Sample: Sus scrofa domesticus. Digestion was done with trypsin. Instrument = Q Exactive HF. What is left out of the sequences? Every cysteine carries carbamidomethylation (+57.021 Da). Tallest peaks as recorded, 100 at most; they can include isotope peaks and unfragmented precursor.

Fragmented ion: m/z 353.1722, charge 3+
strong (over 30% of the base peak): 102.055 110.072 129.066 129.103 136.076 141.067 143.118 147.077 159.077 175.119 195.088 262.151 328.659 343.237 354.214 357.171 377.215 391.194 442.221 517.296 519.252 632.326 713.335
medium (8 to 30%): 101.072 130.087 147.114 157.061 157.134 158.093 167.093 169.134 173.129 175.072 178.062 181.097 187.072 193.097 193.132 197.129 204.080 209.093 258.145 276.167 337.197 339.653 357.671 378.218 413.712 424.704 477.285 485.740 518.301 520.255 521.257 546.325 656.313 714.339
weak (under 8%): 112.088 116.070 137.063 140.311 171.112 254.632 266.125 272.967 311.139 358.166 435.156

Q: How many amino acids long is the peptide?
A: 10 residues long.

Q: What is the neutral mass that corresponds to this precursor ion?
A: That works out to 1056.495 Da: (m/z − 1.00728) × 3.

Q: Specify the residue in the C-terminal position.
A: Residue: arginine (R).

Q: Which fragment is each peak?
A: 101.072 -> Q immonium; 102.055 -> E immonium; 110.072 -> H immonium; 112.088 -> R-NH3 immonium; 143.118 -> GL-CO internal; 147.077 -> a2; 157.061 -> b2-H2O; 158.093 -> y1-NH3; 167.093 -> GH-CO internal; 171.112 -> GL internal; 175.072 -> b2; 175.119 -> y1; 195.088 -> GH internal; 258.145 -> SGL internal; 262.151 -> y2; 266.125 -> HQ internal; 328.659 -> y5++; 357.171 -> y6++; 357.671 -> y6++ isotope; 391.194 -> y3; 413.712 -> y7++; 442.221 -> y8++; 485.740 -> y9++; 519.252 -> y4; 520.255 -> y4 isotope; 521.257 -> y4 2nd isotope; 656.313 -> y5; 713.335 -> y6; 714.339 -> y6 isotope

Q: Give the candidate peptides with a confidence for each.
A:
- SSGLGHQESR | almost certain

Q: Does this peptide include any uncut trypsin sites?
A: There are none.

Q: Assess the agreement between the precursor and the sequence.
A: The calculated value is m/z 353.1722, and the resulting error is -0.1 ppm.

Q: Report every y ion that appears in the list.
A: y1, y2, y3, y4, y5, y6, y7, y8 and y9.